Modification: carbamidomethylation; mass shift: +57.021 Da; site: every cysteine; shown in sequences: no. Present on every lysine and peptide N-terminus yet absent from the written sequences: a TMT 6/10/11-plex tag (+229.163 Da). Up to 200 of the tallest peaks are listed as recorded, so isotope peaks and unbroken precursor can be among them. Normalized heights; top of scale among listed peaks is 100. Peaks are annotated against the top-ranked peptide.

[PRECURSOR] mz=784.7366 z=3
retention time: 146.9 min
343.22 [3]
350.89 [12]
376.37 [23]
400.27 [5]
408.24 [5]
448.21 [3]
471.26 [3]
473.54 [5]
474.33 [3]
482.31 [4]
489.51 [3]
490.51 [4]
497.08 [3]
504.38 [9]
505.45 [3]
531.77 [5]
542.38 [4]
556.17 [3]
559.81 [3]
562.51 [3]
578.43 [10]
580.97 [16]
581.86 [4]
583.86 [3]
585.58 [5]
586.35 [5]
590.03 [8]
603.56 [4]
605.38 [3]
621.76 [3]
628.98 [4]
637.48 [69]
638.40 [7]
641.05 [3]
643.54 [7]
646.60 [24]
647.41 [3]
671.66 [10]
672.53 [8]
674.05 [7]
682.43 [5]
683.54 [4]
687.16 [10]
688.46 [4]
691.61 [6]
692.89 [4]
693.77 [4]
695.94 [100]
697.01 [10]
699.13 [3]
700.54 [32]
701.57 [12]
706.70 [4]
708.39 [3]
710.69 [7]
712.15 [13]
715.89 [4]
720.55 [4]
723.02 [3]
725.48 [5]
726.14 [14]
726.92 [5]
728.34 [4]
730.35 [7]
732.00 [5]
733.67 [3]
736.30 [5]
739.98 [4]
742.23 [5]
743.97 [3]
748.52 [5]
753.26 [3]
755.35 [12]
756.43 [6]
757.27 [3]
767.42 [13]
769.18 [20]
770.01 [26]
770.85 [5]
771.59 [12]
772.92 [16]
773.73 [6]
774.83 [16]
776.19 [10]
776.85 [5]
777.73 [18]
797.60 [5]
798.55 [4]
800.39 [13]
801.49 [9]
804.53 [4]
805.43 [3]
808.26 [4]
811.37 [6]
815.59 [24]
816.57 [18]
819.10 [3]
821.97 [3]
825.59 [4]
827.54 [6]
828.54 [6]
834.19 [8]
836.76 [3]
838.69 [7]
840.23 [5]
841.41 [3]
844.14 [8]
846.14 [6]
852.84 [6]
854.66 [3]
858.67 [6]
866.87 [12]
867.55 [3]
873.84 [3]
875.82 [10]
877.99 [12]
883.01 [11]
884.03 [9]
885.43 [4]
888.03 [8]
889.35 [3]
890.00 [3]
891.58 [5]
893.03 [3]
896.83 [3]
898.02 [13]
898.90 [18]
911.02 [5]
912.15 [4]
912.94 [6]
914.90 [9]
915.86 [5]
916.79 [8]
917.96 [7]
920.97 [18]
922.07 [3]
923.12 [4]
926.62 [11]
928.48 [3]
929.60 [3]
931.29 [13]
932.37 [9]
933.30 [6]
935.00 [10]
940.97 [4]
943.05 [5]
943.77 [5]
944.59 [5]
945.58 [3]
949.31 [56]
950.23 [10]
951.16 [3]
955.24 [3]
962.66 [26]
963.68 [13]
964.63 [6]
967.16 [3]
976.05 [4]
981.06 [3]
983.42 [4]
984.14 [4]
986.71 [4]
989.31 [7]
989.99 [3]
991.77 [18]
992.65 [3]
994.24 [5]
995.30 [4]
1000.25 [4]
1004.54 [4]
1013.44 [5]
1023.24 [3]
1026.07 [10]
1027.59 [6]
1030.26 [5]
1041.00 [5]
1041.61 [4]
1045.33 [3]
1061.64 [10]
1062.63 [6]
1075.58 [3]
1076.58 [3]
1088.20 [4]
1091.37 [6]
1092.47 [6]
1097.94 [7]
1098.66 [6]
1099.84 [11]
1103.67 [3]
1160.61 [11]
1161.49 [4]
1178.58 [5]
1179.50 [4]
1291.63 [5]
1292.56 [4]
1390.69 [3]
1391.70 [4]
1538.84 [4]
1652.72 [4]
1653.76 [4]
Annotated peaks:
- y4^2, 350.89
- y1, 376.37
- y2, 504.38
- y2 M+1, 505.45
- b7-H2O^2, 580.97
- b7^2, 590.03
- y3, 603.56
- b8-H2O^2, 637.48
- b8^2, 646.60
- b9-H2O^2, 687.16
- b9^2, 695.94
- y4, 700.54
- y4 M+1, 701.57
- y11-H2O^2, 777.73
- y5, 815.59
- b12^2, 875.82
- b5, 928.48
- y13-H2O^2, 931.29
- y6, 962.66
- y6 M+1, 963.68
- y7, 1061.64
- y7 M+1, 1062.63
- b7-H2O, 1160.61
- b7-H2O M+1, 1161.49
- b7, 1178.58
- b7 M+1, 1179.50
- b8, 1291.63
- b8 M+1, 1292.56
- b9, 1390.69
Possible peptides:
  EDCFFYSLVFDPVQK (prob. 0.90)
PTMs: only the fixed ones
Theoretical neutral mass: 2351.1914 Da
Precursor mass error: -1.4 ppm
Matched intensity: 31%
Bonds covered: 9 of 14
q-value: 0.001
Protein: Metastasis-associated protein MTA2 (MTA2, O94776)
Location: 124-138
Species: Homo sapiens
Order not fixed by the main ion series: E1-F5, Y6-S7

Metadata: The material is from Homo sapiens. The proteins underwent trypsin digestion. The fragmentation method was CID, and the measurements were made on Orbitrap Fusion Lumos. Fragment m/z values are accurate only to about 0.5.